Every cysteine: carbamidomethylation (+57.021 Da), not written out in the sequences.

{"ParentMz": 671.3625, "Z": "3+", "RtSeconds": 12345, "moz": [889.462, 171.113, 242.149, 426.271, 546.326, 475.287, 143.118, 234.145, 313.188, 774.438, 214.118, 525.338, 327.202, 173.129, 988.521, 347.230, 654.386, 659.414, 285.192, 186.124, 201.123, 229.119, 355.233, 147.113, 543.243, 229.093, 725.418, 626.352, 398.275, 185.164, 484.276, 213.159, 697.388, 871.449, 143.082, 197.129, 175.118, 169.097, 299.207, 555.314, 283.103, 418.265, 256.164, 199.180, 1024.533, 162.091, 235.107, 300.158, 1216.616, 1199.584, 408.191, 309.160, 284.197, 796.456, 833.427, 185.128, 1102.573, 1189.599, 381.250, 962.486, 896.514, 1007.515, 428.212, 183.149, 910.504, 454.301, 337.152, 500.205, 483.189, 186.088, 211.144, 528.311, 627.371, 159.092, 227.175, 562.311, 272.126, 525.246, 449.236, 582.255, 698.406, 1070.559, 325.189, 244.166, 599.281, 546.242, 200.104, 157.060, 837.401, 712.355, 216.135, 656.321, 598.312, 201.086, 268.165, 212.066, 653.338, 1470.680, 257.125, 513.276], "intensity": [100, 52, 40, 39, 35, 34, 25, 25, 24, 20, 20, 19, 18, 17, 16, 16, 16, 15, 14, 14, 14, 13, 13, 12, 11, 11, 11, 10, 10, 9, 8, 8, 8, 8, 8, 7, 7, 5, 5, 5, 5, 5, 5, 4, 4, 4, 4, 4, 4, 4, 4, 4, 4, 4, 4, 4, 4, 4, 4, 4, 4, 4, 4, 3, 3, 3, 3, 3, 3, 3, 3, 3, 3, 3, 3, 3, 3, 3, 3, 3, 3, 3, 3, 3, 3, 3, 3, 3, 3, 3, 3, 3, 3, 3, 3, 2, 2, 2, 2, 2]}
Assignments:
- 147.113: y1 +K
- 234.145: y2 +S
- 347.230: y3 +L
- 418.265: y4 +A
- 475.287: y5 +G
- 546.326: y6 +A
- 659.414: y7 +L
- 774.438: y8 +D
- 889.462: y9 +D
- 988.521: y10 +V
- 1102.573: y11 +N
- 1216.616: y12 +N
- 171.113: b2 +VA
- 242.149: b3 +A
- 313.188: b4 +A
- 426.271: b5 +L
- 525.338: b6 +V
- 654.386: b7 +E
- 725.418: b8 +A
- 796.456: b9 +A
- 910.504: b10 +N
- 1024.533: b11 +N
- 216.135: y2-H2O
- 201.123: y4-NH3²⁺
- 528.311: y6-H2O
- 871.449: y9-H2O
- 1199.584: y12-NH3
- 1007.515: b11-NH3
- 143.118: a2
- 285.192: a4
- 398.275: a5
- 143.082: AA internal
- 185.128: AL internal
- 185.164: LV-CO internal
- 186.088: AN internal
- 186.124: NV-CO internal
- 200.104: AGA internal
- 201.086: EA internal
- 213.159: LV internal
- 214.118: NV internal
- 229.093: NN internal
- 229.119: VE internal
- 256.164: AAL internal
- 257.125: AAN internal
- 272.126: EAA internal
- 284.197: ALV internal
- 300.158: VEA internal
- 327.202: AAAL internal
- 355.233: AALV internal
Assignment: VAAALVEAANNVDDLAGALSK (0.99)
Backbone bonds with an ion: 19 of 20
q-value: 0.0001
Precursor neutral mass: 2011.066 Da
Stretches of unproven order: V1-A2

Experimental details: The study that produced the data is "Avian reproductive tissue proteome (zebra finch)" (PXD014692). Sample source (organism): Taeniopygia guttata. The sample: run type: fraction series; extract: RIPA buffer protein extract, SDS-PAGE in-gel tryptic digest. enzyme=trypsin. Mass spectrometer Q Exactive, fragmentation HCD.